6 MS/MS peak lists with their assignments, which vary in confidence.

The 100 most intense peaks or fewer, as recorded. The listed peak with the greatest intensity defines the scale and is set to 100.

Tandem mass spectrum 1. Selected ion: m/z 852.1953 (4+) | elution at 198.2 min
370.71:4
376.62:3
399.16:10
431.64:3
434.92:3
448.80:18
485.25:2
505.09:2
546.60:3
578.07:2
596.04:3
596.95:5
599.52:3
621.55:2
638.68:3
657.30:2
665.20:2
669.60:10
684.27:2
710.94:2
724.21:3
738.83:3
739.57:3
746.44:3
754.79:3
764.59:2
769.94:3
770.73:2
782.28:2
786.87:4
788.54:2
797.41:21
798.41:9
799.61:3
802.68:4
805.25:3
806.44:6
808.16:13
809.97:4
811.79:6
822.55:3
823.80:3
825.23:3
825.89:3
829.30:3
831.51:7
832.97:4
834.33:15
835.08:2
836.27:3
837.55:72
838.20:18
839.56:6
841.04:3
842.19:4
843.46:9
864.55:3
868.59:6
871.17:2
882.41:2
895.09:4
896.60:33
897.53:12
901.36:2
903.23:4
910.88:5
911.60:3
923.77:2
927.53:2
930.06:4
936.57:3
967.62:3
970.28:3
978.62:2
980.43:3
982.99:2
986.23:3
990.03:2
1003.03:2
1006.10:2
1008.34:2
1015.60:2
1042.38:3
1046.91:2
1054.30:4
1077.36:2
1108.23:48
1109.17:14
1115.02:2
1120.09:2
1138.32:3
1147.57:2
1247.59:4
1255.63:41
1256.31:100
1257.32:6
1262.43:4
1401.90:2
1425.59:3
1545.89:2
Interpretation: [TMT6plex]-AIAIAAGVPVVPGTNSPINSLHEAHEFSNTY
Certainty: 0.75
Not ruled out: n/a
Peak annotations: 448.80: b8 2+ | 669.60: b5 | 797.41: b7 | 798.41: b7 iso1 | 837.55: y23 3+ | 896.60: b8 | 1108.23: y20 2+ | 1255.63: y23 2+ or b24 2+

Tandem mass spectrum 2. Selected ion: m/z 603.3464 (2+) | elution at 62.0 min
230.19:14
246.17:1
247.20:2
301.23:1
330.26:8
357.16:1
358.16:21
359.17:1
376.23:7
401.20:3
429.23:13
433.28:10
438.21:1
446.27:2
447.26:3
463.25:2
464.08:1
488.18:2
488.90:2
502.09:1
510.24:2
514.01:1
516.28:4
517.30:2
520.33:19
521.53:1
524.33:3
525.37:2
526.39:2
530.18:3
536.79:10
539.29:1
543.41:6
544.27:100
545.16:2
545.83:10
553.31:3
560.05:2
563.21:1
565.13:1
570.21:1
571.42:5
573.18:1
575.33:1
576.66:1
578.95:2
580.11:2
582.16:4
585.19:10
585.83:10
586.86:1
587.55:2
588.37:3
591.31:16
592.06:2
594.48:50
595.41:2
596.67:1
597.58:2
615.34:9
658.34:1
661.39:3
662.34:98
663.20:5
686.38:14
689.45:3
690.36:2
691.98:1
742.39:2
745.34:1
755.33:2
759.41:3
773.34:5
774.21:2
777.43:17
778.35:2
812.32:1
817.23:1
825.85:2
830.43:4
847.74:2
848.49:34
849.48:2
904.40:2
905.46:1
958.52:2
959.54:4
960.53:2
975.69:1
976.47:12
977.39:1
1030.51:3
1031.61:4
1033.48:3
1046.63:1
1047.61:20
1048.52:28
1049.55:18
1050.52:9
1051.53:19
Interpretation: [TMT6plex]-QADAASGK[TMT6plex]
Certainty: 0.99
Not ruled out: n/a
Intensity explained: 61%
Peak annotations: 330.26: a1 | 358.16: b1 | 359.17: b1 iso1 | 376.23: y1 | 401.20: a2 | 429.23: b2 | 433.28: y2 | 516.28: a3 | 520.33: y3 | 521.53: y3 iso1 | 544.27: b3 | 545.16: b3 iso1 | 591.31: y4 | 594.48: parent-H2O 2+ | 615.34: b4 | 662.34: y5 | 663.20: y5 iso1 | 686.38: b5 | 759.41: y6-H2O | 773.34: b6 | 774.21: b6 iso1 | 777.43: y6 | 778.35: y6 iso1 | 848.49: y7 | 849.48: y7 iso1

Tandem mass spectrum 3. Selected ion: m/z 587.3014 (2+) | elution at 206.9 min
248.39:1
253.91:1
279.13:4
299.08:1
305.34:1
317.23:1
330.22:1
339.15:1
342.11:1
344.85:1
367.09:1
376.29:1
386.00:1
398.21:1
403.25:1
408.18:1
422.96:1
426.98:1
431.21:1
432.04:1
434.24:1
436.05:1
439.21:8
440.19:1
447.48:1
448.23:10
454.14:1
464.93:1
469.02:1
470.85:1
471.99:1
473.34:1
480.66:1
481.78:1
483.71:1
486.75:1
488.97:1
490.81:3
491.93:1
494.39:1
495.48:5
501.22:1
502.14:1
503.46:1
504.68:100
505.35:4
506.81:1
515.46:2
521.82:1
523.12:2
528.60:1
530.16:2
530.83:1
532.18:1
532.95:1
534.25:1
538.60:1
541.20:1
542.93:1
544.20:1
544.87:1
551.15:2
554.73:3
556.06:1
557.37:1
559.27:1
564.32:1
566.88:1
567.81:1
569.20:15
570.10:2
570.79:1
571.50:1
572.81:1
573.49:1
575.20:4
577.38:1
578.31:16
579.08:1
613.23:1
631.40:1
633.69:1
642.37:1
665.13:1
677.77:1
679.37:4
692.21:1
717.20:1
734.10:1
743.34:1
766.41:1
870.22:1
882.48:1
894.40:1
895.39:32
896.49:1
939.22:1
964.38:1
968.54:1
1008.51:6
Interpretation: [TMT6plex]-NSTFSELF
Certainty: 0.98
Not ruled out: n/a
Intensity explained: 22%
Peak annotations: 279.13: y2 | 578.31: parent-H2O 2+ | 679.37: b4 | 895.39: b6 | 896.49: b6 iso1 | 1008.51: b7

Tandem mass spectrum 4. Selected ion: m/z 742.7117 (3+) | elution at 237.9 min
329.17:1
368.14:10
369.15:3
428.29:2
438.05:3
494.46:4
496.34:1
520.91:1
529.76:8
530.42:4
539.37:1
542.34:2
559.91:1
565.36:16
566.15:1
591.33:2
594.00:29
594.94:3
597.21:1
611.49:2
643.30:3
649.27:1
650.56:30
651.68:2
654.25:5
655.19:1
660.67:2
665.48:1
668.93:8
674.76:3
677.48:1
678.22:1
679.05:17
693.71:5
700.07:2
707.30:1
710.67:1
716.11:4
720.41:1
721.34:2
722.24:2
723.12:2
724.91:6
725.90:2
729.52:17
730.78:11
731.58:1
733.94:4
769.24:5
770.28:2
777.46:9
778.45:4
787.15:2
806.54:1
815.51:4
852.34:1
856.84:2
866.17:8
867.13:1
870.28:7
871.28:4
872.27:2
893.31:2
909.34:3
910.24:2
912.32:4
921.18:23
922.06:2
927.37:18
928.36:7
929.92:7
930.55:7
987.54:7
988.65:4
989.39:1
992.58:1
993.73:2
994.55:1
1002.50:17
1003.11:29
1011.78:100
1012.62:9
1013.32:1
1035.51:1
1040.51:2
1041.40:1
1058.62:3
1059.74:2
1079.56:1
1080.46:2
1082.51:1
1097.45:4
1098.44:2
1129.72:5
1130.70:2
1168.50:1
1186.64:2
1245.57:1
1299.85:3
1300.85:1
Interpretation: [TMT6plex]-VVYGEPIAAGLGTDGTQYW
Certainty: 0.90
Not ruled out: n/a
Intensity explained: 67%
Peak annotations: 368.14: y2 | 369.15: y2 iso1 | 428.29: b2 | 565.36: b9 2+ | 591.33: b3 | 594.00: b10 2+ | 650.56: b11 2+ | 654.25: y5 | 655.19: y5 iso1 | 679.05: b12 2+ | 729.52: b13 2+ | 769.24: y6 | 770.28: y6 iso1 | 777.46: b5 | 778.45: b5 iso1 | 815.51: b15 2+ | 866.17: b16 2+ | 870.28: y7 | 871.28: y7 iso1 | 909.34: y8-H2O | 921.18: b17-H2O 2+ | 927.37: y8 | 928.36: y8 iso1 | 929.92: b17 2+ | 987.54: b7 | 988.65: b7 iso1 | 1002.50: b18-H2O 2+ | 1011.78: b18 2+ | 1058.62: b8 | 1059.74: b8 iso1 | 1097.45: y10 | 1098.44: y10 iso1 | 1129.72: b9 | 1130.70: b9 iso1 | 1299.85: b11 | 1300.85: b11 iso1

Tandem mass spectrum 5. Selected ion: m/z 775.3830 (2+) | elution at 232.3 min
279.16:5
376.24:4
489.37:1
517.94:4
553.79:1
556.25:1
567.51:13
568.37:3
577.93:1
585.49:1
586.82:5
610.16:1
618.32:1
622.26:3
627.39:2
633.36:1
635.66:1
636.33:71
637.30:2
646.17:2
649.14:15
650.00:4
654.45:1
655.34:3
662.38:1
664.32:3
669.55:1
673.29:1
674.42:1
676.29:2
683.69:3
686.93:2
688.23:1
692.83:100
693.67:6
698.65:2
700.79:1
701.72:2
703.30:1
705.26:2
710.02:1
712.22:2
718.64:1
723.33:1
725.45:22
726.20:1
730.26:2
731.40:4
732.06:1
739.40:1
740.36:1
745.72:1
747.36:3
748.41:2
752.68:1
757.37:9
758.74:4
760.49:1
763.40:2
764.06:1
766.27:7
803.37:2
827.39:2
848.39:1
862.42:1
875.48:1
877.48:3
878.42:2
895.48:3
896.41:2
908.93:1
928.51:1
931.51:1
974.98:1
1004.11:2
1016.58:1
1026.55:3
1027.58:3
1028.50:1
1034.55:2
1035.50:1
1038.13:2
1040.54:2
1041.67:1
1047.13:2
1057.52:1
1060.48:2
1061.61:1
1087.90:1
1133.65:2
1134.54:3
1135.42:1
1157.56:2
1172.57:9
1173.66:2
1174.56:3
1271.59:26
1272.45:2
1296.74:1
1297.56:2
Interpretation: [TMT6plex]-YYVGDTEDVLF
Certainty: 0.90
Not ruled out: n/a
Intensity explained: 14%
Peak annotations: 279.16: y2 | 622.26: y5 | 627.39: a3 | 655.34: b3 | 827.39: b5 | 877.48: y8-H2O | 895.48: y8 | 896.41: y8 iso1 | 1172.57: b8 | 1173.66: b8 iso1 | 1271.59: b9 | 1272.45: b9 iso1

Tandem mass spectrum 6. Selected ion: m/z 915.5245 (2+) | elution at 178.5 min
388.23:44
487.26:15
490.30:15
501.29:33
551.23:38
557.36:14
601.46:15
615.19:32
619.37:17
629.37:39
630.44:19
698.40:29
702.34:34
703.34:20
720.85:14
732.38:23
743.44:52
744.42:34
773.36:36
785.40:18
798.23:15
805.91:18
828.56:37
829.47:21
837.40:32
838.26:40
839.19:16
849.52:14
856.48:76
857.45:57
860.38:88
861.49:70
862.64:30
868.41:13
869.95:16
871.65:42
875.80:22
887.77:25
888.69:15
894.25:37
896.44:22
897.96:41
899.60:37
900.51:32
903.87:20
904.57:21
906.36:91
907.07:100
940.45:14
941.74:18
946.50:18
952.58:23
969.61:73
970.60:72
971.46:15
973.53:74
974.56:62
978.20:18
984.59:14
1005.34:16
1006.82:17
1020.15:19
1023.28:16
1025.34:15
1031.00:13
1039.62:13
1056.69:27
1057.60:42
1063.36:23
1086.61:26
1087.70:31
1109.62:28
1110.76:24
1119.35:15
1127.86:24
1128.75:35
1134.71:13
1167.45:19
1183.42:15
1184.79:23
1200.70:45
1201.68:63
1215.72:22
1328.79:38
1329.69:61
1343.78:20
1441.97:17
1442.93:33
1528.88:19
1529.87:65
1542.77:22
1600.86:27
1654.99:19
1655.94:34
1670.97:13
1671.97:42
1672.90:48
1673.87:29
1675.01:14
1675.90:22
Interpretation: [TMT6plex]-ASLQNLLSASQAQLR selected as M+1
Certainty: 0.75
Not ruled out: [TMT6plex]-ASLQN[Deamidated]LLSASQAQLR, 0.20
The extra dalton could be deamidation or an isotope peak.
Peak annotations for the first candidate: 388.23: b2 | 487.26: y4 | 501.29: b3 | 629.37: b4 | 630.44: b4 iso1 | 702.34: y6 | 703.34: y6 iso1 | 743.44: b5 | 773.36: y7 | 856.48: b6 | 860.38: y8 | 906.36: parent-H2O 2+ | 952.58: b7-NH3 | 969.61: b7 | 973.53: y9 | 1039.62: b8-NH3 | 1056.69: b8 | 1086.61: y10 | 1109.62: b9-H2O | 1110.76: b9-H2O iso1 | 1200.70: y11 | 1328.79: y12 | 1528.88: y14 | 1654.99: b14

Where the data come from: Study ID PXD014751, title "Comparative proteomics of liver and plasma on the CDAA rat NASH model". The sample was prepared from Rattus norvegicus. Experimental condition: strain: Han Wistar (RjHan:WI); time: 12 weeks on diet; diet: CDAA and CSAA animals mixed in one TMT plex. The protease here was trypsin. The spectra come from Orbitrap Fusion Lumos, and fragmentation was by CID. MS2 resolution: low (0.5 m/z tolerance).